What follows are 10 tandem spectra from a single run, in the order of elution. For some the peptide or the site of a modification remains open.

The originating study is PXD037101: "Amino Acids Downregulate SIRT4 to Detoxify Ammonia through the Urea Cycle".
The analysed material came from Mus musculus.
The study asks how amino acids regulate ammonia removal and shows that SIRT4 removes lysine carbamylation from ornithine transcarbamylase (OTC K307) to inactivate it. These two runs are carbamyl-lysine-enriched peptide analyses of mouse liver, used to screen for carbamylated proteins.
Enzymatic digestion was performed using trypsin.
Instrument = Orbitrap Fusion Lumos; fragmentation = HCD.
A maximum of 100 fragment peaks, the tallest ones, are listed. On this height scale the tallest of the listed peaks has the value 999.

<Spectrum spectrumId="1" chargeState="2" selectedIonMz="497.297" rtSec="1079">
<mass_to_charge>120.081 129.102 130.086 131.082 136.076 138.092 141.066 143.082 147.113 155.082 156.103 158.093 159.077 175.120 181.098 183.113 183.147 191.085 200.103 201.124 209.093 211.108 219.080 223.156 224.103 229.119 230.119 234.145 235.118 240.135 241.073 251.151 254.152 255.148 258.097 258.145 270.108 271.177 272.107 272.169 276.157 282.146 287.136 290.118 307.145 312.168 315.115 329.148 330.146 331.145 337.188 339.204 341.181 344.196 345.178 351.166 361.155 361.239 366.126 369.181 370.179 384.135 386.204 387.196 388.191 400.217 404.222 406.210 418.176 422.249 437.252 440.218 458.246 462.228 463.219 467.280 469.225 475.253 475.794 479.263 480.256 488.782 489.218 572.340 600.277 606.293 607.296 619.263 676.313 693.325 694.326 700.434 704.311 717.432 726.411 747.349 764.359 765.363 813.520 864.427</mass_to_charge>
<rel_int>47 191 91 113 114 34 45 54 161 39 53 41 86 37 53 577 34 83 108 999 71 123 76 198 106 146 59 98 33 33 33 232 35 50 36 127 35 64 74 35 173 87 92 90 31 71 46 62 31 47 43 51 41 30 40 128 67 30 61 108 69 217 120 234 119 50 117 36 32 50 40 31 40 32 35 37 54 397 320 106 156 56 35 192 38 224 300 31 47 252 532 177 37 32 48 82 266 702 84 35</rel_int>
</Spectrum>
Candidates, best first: unidentified
Neutral mass: 992.579 Da

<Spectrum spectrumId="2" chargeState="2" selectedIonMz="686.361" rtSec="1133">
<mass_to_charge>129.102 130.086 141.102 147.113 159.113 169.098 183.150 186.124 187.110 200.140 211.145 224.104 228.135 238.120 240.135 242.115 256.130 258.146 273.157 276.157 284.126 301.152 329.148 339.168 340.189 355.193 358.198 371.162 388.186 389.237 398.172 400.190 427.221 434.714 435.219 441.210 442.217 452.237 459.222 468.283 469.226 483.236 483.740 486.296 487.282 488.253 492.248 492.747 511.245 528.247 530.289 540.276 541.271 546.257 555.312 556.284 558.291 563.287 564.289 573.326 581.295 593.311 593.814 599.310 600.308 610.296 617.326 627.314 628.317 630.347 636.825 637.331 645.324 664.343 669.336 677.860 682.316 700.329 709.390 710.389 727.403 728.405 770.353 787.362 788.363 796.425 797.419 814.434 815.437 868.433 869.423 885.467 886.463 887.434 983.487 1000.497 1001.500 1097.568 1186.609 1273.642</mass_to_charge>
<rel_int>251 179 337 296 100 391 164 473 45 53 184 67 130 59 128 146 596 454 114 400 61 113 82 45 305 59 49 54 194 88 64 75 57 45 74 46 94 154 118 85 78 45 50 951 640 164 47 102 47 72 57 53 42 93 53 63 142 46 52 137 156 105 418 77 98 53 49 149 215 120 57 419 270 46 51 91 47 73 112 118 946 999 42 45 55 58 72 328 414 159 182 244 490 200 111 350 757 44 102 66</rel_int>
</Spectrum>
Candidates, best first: not identified
Neutral mass: 1370.707 Da

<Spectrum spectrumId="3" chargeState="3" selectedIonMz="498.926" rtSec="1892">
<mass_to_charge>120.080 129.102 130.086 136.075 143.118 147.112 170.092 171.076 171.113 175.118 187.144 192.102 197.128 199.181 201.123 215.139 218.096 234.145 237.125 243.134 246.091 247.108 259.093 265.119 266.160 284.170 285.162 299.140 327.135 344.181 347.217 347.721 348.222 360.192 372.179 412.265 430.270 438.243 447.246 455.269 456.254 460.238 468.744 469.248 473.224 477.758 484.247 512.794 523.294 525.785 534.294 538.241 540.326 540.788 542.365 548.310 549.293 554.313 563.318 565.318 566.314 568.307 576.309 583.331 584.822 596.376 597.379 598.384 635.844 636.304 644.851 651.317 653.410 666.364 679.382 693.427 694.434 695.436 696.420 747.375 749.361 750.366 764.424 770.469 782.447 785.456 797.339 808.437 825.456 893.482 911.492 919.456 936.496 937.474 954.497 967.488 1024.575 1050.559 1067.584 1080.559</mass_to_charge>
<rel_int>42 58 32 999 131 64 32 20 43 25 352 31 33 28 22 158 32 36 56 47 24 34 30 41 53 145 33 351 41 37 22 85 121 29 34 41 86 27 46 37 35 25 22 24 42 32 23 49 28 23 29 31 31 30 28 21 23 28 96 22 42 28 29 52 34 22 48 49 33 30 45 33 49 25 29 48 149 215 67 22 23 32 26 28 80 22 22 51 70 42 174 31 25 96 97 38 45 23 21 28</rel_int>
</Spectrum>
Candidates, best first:
#1 YYTLEEIQK[Carbamyl]HK (prob. 0.80)
#2 [Carbamyl]-YYTLEEIQKHK (prob. 0.05)
Localization is not certain.
From protein: Cytochrome b5 (Cyb5a, P56395)
Species: Mus musculus
Neutral mass: 1493.756 Da
Fragment matches under the best match:
129.102,y1-H2O
130.086,y1-NH3
136.075,Imm-Y
147.112,y1
266.160,y2-H2O
284.170,y2
299.140,a2
327.135,b2
344.181,internal TLE
372.179,internal LEE
438.243,y3-NH3
455.269,y3
468.744,y7-H2O++
469.248,y7-NH3++
473.224,internal TLEE
477.758,y7++
525.785,y8-NH3++
534.294,y8++
565.318,y4-H2O
566.314,y4-NH3
576.309,y9-NH3++
583.331,y4
584.822,y9++
666.364,y10++
679.382,y5-NH3
696.420,y5
808.437,y6-NH3
825.456,y6
936.496,y7-H2O
937.474,y7-NH3
954.497,y7
1050.559,y8-NH3
1067.584,y8

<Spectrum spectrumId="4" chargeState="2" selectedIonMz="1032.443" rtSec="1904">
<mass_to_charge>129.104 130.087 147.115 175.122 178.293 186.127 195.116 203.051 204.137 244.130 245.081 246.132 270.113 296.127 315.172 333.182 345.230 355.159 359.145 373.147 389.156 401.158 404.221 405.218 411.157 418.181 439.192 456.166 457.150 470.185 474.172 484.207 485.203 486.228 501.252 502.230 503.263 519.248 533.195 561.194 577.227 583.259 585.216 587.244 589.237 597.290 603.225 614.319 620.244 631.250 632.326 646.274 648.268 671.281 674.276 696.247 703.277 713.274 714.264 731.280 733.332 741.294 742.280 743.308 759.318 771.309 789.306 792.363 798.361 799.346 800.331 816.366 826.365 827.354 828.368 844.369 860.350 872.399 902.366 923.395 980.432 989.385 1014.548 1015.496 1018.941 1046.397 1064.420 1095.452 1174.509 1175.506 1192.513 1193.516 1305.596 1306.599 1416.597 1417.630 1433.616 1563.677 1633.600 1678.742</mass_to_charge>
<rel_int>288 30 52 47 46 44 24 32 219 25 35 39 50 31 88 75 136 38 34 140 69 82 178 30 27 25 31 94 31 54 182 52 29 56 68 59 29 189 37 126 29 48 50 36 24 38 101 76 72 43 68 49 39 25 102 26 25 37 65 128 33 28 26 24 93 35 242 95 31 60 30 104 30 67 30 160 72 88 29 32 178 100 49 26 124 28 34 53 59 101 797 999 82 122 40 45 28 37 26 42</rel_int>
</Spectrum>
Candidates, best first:
#1 M[Oxidation]EKD[Dehydrated]EQIPDGMC[Carbamidomethyl]IDAEGK (prob. 0.30)
#2 M[Oxidation]E[Dehydrated]KDEQIPDGMC[Carbamidomethyl]IDAEGK (prob. 0.30)
#3 M[Oxidation]EKDE[Dehydrated]QIPDGMC[Carbamidomethyl]IDAEGK (prob. 0.25)
Localization is not certain.
From protein: Regucalcin (Rgn, Q64374)
Species: Mus musculus
Neutral mass: 2062.871 Da
Fragment matches under the best match:
129.104,y1-H2O
130.087,y1-NH3
147.115,y1
186.127,y2-H2O
204.137,y2
270.113,internal PDG
315.172,y3-H2O
333.182,y3
389.156,internal C[Carbamidomethyl]ID
404.221,y4
484.207,internal EKD[Dehydrated]E
502.230,y5-NH3
519.248,y5
614.319,y6-H2O
631.250,b5
632.326,y6
674.276,internal PDGMC[Carbamidomethyl]I
741.294,b6-H2O
742.280,b6-NH3
759.318,b6
792.363,y7
872.399,b7
923.395,y8
980.432,y9
1095.452,y10
1174.509,y11-H2O
1175.506,y11-NH3
1192.513,y11
1193.516,y11 iso1
1305.596,y12
1306.599,y12 iso1

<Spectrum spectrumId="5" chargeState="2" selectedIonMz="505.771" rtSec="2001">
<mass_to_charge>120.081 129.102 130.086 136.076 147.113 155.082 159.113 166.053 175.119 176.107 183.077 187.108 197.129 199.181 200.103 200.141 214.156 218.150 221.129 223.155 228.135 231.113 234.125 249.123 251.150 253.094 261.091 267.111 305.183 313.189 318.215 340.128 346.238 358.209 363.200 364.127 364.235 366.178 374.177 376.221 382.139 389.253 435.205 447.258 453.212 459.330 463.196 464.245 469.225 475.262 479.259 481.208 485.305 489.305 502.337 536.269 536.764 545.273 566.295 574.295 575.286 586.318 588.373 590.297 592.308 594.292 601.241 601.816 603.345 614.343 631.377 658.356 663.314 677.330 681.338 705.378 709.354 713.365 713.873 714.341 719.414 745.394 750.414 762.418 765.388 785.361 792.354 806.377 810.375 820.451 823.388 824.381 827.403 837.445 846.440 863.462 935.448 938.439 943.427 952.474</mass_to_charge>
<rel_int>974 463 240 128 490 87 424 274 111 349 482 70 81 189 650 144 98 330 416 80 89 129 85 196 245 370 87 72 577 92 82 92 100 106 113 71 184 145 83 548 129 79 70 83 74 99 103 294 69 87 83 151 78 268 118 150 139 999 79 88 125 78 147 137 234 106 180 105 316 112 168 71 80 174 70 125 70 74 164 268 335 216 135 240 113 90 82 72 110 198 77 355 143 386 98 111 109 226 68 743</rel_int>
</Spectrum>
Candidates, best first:
#1 FTMELAK[Carbamyl]K (prob. 0.90)
Bonds covered: 7 of 7
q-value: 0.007
From protein: Glutamate dehydrogenase 1, mitochondrial (Glud1, P26443)
Species: Mus musculus
Neutral mass: 1009.527 Da
Stretches of unproven order: none
Fragment matches:
120.081,Imm-F
129.102,y1-H2O
130.086,y1-NH3
147.113,y1
221.129,a2
231.113,b2-H2O
249.123,b2
318.215,y2
389.253,y3
485.305,y4-NH3
502.337,y4
614.343,y5-NH3
631.377,y5
745.394,y6-NH3
762.418,y6
846.440,y7-NH3
863.462,y7

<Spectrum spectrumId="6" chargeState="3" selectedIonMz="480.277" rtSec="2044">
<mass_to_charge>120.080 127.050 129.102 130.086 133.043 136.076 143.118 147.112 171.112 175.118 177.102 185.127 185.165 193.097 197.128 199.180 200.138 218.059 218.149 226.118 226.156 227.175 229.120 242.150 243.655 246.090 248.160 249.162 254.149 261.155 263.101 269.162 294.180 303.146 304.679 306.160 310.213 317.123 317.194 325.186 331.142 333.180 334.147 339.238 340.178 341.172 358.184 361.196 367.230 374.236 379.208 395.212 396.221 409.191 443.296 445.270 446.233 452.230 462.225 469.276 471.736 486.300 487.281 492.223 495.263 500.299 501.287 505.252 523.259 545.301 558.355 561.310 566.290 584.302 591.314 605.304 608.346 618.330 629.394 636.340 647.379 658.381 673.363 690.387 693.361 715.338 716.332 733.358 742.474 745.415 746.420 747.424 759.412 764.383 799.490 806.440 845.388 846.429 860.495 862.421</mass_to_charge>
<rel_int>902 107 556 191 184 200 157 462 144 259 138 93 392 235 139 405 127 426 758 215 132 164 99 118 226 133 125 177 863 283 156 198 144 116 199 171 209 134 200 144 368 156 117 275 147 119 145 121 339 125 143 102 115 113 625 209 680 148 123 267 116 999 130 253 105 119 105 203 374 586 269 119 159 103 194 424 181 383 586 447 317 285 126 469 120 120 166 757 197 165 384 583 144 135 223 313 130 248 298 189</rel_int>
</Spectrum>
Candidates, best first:
#1 LQHGSILGFPK[Carbamyl]AK (prob. 0.90)
Bonds covered: 9 of 12
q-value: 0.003
From protein: Glutamate dehydrogenase 1, mitochondrial (Glud1, P26443)
Species: Mus musculus
Neutral mass: 1437.809 Da
Stretches of unproven order: L1-Q2, G4-S5, P10-K11
Fragment matches:
120.080,Imm-F
129.102,y1-H2O
130.086,y1-NH3
147.112,y1
200.138,y2-H2O
218.149,y2
242.150,b2
243.655,y4++
317.194,y5++
361.196,b3-H2O
379.208,b3
395.212,b8-NH3++
469.276,y4-NH3
486.300,y4
495.263,a5
505.252,b5-H2O
523.259,b5
608.346,a6
618.330,b6-H2O
636.340,b6
673.363,y6-NH3
690.387,y6
806.440,b8

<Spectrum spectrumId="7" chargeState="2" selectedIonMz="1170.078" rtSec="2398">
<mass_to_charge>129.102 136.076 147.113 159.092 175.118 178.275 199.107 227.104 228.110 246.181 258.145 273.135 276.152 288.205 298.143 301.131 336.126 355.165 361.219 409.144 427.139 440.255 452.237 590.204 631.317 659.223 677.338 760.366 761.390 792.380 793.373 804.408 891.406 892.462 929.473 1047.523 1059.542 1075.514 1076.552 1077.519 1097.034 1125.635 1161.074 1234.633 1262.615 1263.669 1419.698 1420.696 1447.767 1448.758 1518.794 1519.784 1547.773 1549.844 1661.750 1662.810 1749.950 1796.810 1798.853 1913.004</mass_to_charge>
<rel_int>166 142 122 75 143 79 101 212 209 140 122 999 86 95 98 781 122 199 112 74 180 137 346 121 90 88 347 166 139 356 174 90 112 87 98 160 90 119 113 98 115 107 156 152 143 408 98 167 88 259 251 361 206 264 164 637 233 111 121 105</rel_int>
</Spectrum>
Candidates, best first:
#1 EC[Carbamidomethyl]HYSITK[Carbamidomethyl]GAAFLGLGTDSVR (prob. 0.40)
Neutral mass: 2338.141 Da
Fragment matches:
136.076,Imm-Y
175.118,y1
361.219,y3
427.139,b3
590.204,b4
659.223,b5-H2O
804.408,y8
1097.034,y20-NH3++
1161.074,precursor-H2O++
1263.669,y13
1549.844,y15
1749.950,y17
1913.004,y18

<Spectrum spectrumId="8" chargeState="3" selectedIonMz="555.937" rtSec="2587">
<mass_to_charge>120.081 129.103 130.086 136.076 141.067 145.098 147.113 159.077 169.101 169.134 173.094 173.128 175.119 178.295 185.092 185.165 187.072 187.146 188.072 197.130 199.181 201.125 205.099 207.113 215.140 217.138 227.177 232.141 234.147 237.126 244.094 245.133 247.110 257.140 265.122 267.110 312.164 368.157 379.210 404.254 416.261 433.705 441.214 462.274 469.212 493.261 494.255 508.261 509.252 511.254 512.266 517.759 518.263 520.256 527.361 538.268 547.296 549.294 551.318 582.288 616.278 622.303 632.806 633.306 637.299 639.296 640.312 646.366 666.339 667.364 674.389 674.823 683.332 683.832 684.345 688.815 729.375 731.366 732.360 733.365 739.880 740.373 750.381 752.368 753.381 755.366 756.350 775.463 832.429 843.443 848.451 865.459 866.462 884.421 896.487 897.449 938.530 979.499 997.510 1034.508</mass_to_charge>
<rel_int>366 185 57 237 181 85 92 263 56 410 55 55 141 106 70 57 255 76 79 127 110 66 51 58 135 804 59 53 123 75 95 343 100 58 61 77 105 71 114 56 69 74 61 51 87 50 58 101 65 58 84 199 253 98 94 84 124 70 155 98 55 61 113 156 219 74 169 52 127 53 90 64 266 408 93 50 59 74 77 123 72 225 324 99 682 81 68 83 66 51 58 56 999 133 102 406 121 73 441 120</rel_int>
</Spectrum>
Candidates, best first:
#1 GEITTEHFLEEFGR with an M+1 precursor (prob. 0.99)
Bonds covered: 12 of 13
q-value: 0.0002
From protein: Acyl-CoA dehydrogenase family member 10 (Acad10, Q8K370)
Species: Mus musculus
Neutral mass: 1664.789 Da (M+1 peak)
Stretches of unproven order: G1-E2
Fragment matches:
120.081,Imm-F
159.077,a2
175.119,y1
187.072,b2
232.141,y2
368.157,internal TEH
379.210,y3
508.261,y4
509.252,y8-NH3++
517.759,y8++
518.263,y8++ iso1
582.288,y9++
632.806,y10++
633.306,y10++ iso1
637.299,y5
674.823,y11-NH3++
683.332,y11++
683.832,y11++ iso1
731.366,y12-NH3++
732.360,y6-H2O
733.365,y6-NH3
739.880,y12++
750.381,y6
897.449,y7
1034.508,y8

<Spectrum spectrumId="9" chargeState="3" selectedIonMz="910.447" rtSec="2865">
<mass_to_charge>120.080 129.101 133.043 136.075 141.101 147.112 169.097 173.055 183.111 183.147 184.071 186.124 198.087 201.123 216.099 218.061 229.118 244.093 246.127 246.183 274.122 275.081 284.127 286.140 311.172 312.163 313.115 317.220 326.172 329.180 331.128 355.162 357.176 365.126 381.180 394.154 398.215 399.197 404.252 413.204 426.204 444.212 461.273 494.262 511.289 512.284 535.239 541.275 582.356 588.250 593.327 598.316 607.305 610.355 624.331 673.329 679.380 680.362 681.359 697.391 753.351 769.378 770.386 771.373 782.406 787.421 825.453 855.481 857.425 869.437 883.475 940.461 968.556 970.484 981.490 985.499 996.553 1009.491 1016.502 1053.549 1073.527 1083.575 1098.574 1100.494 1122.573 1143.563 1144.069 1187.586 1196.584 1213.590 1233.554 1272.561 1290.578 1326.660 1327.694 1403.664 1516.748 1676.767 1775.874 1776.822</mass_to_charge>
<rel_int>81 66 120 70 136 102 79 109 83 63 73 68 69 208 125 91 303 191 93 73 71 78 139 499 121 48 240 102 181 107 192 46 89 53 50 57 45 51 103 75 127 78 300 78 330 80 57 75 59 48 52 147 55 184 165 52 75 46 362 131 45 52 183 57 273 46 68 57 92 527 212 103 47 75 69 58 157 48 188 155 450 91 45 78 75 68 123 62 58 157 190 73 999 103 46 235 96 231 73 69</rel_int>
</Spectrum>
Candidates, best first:
#1 IDGASPLDK[Carbamidomethyl]VC[Carbamidomethyl]LIGC[Carbamidomethyl]GFSTGYGSAVK (prob. 0.70)
Neutral mass: 2728.319 Da
Fragment matches:
120.080,Imm-F
129.101,y1-H2O
133.043,Imm-C(cam)
136.075,Imm-Y
147.112,y1
173.055,internal DG
198.087,internal GAS-H2O
201.123,a2
216.099,internal GAS
218.061,internal GC[Carbamidomethyl]
229.118,b2
244.093,internal DGA
246.127,internal C[Carbamidomethyl]L-CO
246.183,y2
274.122,internal C[Carbamidomethyl]L
275.081,internal GC[Carbamidomethyl]G
286.140,b3
317.220,y3
326.172,internal PLD
329.180,a4
357.176,b4
365.126,internal C[Carbamidomethyl]GF
404.252,y4
413.204,internal SPLD
426.204,b5-H2O
444.212,b5
461.273,y5
511.289,internal PLDK[Carbamidomethyl]
607.305,b11++
610.355,internal PLDK[Carbamidomethyl]V
624.331,y6
681.359,y7
769.378,b8
770.386,internal PLDK[Carbamidomethyl]VC[Carbamidomethyl]
782.406,y8
857.425,b16++
869.437,y9
1016.502,y10
1053.549,b10
1073.527,y11
1143.563,y21++
1144.069,y21++ iso1
1196.584,b11-NH3
1213.590,b11
1233.554,y12
1272.561,y13-H2O
1290.578,y13
1326.660,b12
1403.664,y14
1516.748,y15
1676.767,y16
1775.874,y17

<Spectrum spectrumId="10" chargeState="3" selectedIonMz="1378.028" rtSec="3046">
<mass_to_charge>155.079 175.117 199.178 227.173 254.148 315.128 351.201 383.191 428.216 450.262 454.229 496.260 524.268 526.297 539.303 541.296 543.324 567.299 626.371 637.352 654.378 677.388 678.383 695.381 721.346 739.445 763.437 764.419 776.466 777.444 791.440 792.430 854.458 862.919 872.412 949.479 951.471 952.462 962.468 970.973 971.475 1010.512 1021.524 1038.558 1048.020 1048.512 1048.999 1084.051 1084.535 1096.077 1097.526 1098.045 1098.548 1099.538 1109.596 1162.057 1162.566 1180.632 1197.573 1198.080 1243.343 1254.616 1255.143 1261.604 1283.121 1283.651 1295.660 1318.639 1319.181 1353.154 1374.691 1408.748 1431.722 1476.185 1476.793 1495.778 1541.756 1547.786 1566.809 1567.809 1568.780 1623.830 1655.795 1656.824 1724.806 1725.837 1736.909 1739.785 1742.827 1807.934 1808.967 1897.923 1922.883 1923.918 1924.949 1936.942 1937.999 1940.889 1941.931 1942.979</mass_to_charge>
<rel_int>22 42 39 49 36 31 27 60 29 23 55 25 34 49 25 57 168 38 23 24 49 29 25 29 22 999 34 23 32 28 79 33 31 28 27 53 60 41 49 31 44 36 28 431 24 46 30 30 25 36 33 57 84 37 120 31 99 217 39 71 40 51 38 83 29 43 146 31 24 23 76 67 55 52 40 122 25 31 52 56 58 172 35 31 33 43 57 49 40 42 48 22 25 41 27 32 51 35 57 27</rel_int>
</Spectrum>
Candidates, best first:
#1 LLAENIHC[Carbamidomethyl]FYLGHSSPTPGVEALGASLDAAPSDPVPASLR with an M+2 precursor (prob. 0.99)
Bonds covered: 29 of 39
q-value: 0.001
From protein: Long-chain fatty acid transport protein 5 (Slc27a5, Q4LDG0)
Species: Mus musculus
Neutral mass: 4131.062 Da (M+2 peak)
Stretches of unproven order: A3-N5, P16-T17, P18-G19, P31-S32, P34-V35, P36-L39
Fragment matches:
155.079,internal PG
175.117,y1
199.178,a2
227.173,b2
254.148,internal PGV
315.128,internal AEN
383.191,internal SPTP
428.216,internal LAEN
454.229,internal PGVEA
524.268,b5-NH3
526.297,y5-NH3
541.296,b5
543.324,y5
637.352,b6-NH3
654.378,b6
739.445,y7
791.440,b7
854.458,y8
862.919,b15-H2O++
951.471,b8
962.468,b17-NH3++
970.973,b17++
971.475,b17++ iso1
1021.524,y10-NH3
1038.558,y10
1048.020,b19++
1097.526,b20++
1098.548,b9
1109.596,y11
1162.057,b21++
1162.566,b21++ iso1
1180.632,y12
1197.573,b22++
1198.080,b22++ iso1
1261.604,b10
1295.660,y13
1353.154,b26-NH3++
1374.691,b11
1408.748,y14
1431.722,b12
1495.778,y15
1566.809,y16
1567.809,y16 iso1
1568.780,b13
1623.830,y17
1655.795,b14
1724.806,b15-H2O
1725.837,b15-NH3
1736.909,y18
1742.827,b15
1807.934,y19
1923.918,b17-NH3